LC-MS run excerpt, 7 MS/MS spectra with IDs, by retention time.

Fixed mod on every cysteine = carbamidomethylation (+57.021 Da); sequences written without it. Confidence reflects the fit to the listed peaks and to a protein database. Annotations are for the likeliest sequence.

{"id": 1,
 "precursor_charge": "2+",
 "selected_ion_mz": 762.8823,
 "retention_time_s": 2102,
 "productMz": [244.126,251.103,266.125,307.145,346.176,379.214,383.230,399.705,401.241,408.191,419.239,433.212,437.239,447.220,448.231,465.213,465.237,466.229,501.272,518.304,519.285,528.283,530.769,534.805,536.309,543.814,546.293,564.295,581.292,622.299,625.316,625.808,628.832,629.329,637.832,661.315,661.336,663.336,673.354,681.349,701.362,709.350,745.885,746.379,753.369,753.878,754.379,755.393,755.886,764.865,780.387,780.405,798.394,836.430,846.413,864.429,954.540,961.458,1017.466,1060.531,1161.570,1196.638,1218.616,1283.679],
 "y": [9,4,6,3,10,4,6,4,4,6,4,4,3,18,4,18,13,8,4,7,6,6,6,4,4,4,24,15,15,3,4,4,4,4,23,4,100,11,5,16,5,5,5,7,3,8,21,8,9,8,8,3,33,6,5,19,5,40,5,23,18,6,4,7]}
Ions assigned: 307.145 -> y2 +CK; 408.191 -> y3 +T; 465.213 -> y4 +G; 661.336 -> y6 +PV; 798.394 -> y7 +H; 399.705 -> y7^2+; 961.458 -> y8 +Y; 637.832 -> y11^2+ +VTI; 681.349 -> y12^2+ +S; 251.103 -> b2 +YS; 864.429 -> b7; 1218.616 -> b11; 780.387 -> y7-H2O; 628.832 -> y11-H2O^2+; 433.212 -> b4-H2O; 546.293 -> b5-H2O; 709.350 -> b6-H2O; 846.413 -> b7-H2O; 836.430 -> a7; 753.878 -> prec-H2O^2+; 401.241 -> int SVTI; 629.329 -> y11-H2O^2+ M+1
Proposed peptide: YSVTIYHPVGTCK
ID confidence: 0.99
Precursor mass error: +3.8 ppm
Explained intensity: 52%

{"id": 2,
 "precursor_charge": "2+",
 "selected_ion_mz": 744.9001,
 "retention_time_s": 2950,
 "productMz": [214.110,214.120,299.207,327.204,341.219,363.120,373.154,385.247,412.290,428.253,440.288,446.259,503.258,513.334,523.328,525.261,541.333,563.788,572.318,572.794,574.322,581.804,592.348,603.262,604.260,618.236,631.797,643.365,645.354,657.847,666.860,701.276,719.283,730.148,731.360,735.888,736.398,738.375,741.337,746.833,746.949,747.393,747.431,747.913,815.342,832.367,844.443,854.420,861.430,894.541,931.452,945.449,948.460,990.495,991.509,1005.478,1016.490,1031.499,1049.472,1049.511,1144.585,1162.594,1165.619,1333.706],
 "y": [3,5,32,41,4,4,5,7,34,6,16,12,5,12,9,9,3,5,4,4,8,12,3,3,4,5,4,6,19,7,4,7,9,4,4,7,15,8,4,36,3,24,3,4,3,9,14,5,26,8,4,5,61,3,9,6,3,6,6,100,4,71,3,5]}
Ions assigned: 446.259 -> y4; 574.322 -> y5 +Q; 645.354 -> y6 +A; 861.430 -> y8 +DT; 948.460 -> y9 +S; 1049.511 -> y10 +T; 525.261 -> y10^2+; 1162.594 -> y11 +I; 581.804 -> y11^2+; 666.860 -> y13^2+ +GI; 214.120 -> b3 +GVG; 327.204 -> b4 +I; 440.288 -> b5 +I; 541.333 -> b6 +T; 844.443 -> b9 +SDT; 428.253 -> y4-H2O; 931.452 -> y9-NH3; 1031.499 -> y10-H2O; 1144.585 -> y11-H2O; 572.794 -> y11-H2O^2+; 657.847 -> y13-H2O^2+; 523.328 -> b6-H2O; 299.207 -> a4; 412.290 -> a5; 735.888 -> prec-H2O^2+; 736.398 -> prec-NH3^2+; 385.247 -> int GIIT
Proposed peptide: GVGIITSDTAQDLAK
ID confidence: 0.99
Precursor mass error: +1.7 ppm
Explained intensity: 69%

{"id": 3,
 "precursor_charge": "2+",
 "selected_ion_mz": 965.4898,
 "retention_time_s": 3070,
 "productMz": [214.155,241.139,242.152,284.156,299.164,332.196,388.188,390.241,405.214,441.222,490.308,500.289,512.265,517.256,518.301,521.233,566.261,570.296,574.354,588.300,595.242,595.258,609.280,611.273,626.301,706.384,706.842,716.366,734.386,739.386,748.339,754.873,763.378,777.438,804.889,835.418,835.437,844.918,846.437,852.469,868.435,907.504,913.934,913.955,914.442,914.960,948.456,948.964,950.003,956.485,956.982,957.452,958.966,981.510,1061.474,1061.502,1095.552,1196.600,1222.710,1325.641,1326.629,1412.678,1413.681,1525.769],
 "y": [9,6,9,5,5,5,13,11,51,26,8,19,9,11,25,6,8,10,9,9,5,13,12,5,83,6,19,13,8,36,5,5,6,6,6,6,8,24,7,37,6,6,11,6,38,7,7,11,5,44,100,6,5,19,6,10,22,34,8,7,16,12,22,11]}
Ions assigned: 441.222 -> y3 +HER; 512.265 -> y4 +A; 626.301 -> y5 +N; 739.386 -> y6 +I; 852.469 -> y7 +L; 981.510 -> y8 +E; 1095.552 -> y9 +N; 1196.600 -> y10 +T; 1325.641 -> y11 +E; 1412.678 -> y12 +S; 706.842 -> y12^2+; 1525.769 -> y13 +L; 763.378 -> y13^2+; 844.918 -> y14^2+ +Y; 242.152 -> b2 +QL; 405.214 -> b3 +Y; 518.301 -> b4 +L; 734.386 -> b6 +SE; 835.418 -> b7 +T; 609.280 -> y5-NH3; 835.437 -> y7-NH3; 754.873 -> y13-NH3^2+; 388.188 -> b3-NH3; 500.289 -> b4-H2O; 588.300 -> b5-NH3; 716.366 -> b6-H2O; 1061.474 -> b9-NH3; 214.155 -> a2; 956.485 -> prec-H2O^2+; 956.982 -> prec-NH3^2+; 390.241 -> int LYL
Proposed peptide: QLYLSETNELINAHER
ID confidence: 0.99
Precursor mass error: +3.0 ppm
Explained intensity: 70%

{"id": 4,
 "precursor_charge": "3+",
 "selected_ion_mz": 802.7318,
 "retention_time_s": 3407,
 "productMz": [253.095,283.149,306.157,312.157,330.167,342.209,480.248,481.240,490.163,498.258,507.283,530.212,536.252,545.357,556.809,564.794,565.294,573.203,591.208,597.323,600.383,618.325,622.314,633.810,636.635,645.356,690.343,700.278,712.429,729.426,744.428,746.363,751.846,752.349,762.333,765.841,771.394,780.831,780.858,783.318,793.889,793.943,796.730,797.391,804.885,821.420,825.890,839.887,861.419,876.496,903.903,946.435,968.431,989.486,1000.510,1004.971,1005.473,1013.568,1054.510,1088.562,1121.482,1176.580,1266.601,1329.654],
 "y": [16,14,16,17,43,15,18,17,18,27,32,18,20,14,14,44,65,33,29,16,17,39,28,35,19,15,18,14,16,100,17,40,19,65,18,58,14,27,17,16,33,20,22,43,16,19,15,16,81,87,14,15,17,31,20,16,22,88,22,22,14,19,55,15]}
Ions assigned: 600.383 -> y5; 729.426 -> y6 +E; 876.496 -> y7 +F; 1013.568 -> y8 +H; 507.283 -> y8^2+; 564.794 -> y9^2+ +D; 622.314 -> y10^2+ +D; 1004.971 -> y16^2+; 1054.510 -> y17^2+ +V; 1000.510 -> b9; 765.841 -> b13^2+; 903.903 -> b15^2+ +FE; 342.209 -> y3-NH3; 796.730 -> prec-H2O^3+; 1005.473 -> y16^2+ M+1
Proposed peptide: LGQVTDRTEYDDHFEQLLAR
ID confidence: 0.90
Precursor mass error: +5.2 ppm
Explained intensity: 32%
Probable co-eluting peptide: MQDDTPTAVDLIER, 2+, precursor 802.39. Ions: 490.163 -> b4; 591.208 -> b5; 645.356 -> y5; 744.428 -> y6

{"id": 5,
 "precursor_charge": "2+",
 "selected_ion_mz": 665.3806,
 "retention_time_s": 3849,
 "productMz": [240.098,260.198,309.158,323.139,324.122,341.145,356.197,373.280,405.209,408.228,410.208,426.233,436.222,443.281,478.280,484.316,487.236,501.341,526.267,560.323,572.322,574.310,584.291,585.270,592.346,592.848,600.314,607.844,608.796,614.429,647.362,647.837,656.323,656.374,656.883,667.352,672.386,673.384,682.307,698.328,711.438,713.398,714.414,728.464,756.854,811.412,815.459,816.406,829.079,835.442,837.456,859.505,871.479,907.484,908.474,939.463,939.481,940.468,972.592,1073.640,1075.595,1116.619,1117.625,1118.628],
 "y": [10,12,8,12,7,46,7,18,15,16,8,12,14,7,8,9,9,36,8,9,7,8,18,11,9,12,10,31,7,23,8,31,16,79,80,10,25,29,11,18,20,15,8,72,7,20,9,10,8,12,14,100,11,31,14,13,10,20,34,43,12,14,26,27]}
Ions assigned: 260.198 -> y2 +LK; 373.280 -> y3 +L; 501.341 -> y4 +Q; 614.429 -> y5 +I; 728.464 -> y6 +N; 859.505 -> y7 +M; 972.592 -> y8 +L; 1073.640 -> y9 +T; 484.316 -> y4-NH3; 711.438 -> y6-NH3; 478.280 -> y8-NH3^2+; 592.346 -> y10-H2O^2+; 592.848 -> y10-NH3^2+; 240.098 -> b2-NH3; 341.145 -> b3-NH3; 584.291 -> b5-H2O; 585.270 -> b5-NH3; 698.328 -> b6-H2O; 811.412 -> b7-H2O; 939.463 -> b8-H2O; 940.468 -> b8-NH3; 656.374 -> prec-H2O^2+; 487.236 -> int MNIQ
Proposed peptide: QQTLMNIQLLK
ID confidence: 0.99
Precursor mass error: -1.5 ppm
Explained intensity: 51%

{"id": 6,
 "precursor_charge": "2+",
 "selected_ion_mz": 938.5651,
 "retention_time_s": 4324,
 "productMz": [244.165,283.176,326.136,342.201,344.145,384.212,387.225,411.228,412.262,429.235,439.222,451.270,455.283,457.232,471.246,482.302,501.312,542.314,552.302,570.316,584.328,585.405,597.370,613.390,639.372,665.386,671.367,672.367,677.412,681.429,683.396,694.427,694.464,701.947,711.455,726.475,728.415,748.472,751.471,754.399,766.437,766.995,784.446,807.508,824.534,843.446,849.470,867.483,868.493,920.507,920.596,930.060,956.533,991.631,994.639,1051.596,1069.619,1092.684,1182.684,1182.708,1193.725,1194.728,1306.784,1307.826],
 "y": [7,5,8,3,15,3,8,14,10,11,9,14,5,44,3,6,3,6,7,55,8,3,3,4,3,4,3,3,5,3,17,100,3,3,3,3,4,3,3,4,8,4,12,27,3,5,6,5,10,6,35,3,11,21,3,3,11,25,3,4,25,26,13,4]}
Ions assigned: 244.165 -> y2 +PK; 412.262 -> y4 +PA; 597.370 -> y6 +GK; 694.427 -> y7 +P; 807.508 -> y8 +I; 920.596 -> y9 +L; 991.631 -> y10 +A; 1092.684 -> y11 +T; 1193.725 -> y12 +T; 766.995 -> y15^2+ +III; 344.145 -> b3 +EVD; 457.232 -> b4 +I; 570.316 -> b5 +I; 683.396 -> b6 +I; 784.446 -> b7 +T; 956.533 -> b9 +TA; 1069.619 -> b10 +L; 1182.708 -> b11 +I; 701.947 -> y14-NH3^2+; 326.136 -> b3-H2O; 439.222 -> b4-H2O; 552.302 -> b5-H2O; 665.386 -> b6-H2O; 766.437 -> b7-H2O; 867.483 -> b8-H2O; 1051.596 -> b10-H2O; 429.235 -> a4; 930.060 -> prec-NH3^2+; 283.176 -> int PGK; 342.201 -> int DII; 387.225 -> int ITTA; 451.270 -> int PGKPA; 1194.728 -> y12 M+1
Proposed peptide: EVDIIITTALIPGKPAPK
ID confidence: 0.99
Precursor mass error: +4.0 ppm
Explained intensity: 79%

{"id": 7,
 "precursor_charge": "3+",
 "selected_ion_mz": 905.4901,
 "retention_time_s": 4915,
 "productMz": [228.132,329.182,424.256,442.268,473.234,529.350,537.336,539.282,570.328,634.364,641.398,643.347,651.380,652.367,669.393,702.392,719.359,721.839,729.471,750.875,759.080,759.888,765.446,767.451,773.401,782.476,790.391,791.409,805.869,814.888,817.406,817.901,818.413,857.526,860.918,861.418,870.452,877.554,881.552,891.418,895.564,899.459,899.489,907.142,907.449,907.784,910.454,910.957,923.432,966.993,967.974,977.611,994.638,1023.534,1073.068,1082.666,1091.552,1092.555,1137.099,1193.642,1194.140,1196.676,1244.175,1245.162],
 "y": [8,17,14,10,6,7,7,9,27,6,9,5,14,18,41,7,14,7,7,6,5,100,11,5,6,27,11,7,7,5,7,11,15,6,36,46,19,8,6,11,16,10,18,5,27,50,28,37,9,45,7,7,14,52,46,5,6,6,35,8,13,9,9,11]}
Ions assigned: 702.392 -> y7; 759.888 -> y14^2+; 817.406 -> y15^2+ +D; 860.918 -> y16^2+ +S; 910.454 -> y17^2+ +V; 966.993 -> y18^2+ +L; 1023.534 -> y19^2+ +L; 1073.068 -> y20^2+ +V; 1137.099 -> y21^2+ +Q; 1193.642 -> y22^2+ +L; 1244.175 -> y23^2+ +T; 228.132 -> b2 +LN; 329.182 -> b3 +T; 442.268 -> b4 +L; 570.328 -> b5 +Q; 669.393 -> b6 +V; 782.476 -> b7 +L; 895.564 -> b8 +L; 994.638 -> b9 +V; 1196.676 -> b11 +SD; 750.875 -> y14-H2O^2+; 424.256 -> b4-H2O; 651.380 -> b6-H2O; 652.367 -> b6-NH3; 765.446 -> b7-NH3; 877.554 -> b8-H2O; 977.611 -> b9-NH3; 641.398 -> a6; 899.489 -> prec-H2O^3+; 817.901 -> y15^2+ M+1; 861.418 -> y16^2+ M+1; 910.957 -> y17^2+ M+1; 1194.140 -> y22^2+ M+1
Proposed peptide: LNTLQVLLVSDPHPEDIQALAANSR
ID confidence: 0.90
Precursor mass error: +3.2 ppm
Explained intensity: 71%

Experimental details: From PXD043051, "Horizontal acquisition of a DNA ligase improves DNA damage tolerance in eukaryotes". Material from Adineta vaga was analysed. Conditions of this sample: material: whole animal soluble protein extract. Proteins were proteolysed with trypsin. Instrument for these spectra: timsTOF Pro.